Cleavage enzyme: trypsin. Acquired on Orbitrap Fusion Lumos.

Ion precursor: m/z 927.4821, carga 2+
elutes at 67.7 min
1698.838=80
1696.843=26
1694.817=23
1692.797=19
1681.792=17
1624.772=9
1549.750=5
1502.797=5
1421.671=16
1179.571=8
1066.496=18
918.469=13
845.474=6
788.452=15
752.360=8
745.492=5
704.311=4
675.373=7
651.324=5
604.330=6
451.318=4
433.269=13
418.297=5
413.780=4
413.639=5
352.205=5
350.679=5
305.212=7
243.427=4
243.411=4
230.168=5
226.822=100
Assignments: 1066.496 y11, 1421.671 y15, 788.452 b5, 918.469 precursor-H2O^2+, 433.269 b1, 1179.571 y12, 752.360 y8, 305.212 intact tag, 675.373 b4, 845.474 b6, 604.330 b3, 651.324 y7
Putative IDs:
1) [TMTpro]-QGNALGWATAGGSGFR (90%)
PTMs: a TMTpro tag on the N-terminus
Formula: C75[13C]7H125N23[15N]2O24
Bonds covered: 7 of 15
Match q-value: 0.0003
Order not fixed by the main ion series: G2-N3, W7-A8, A10-R16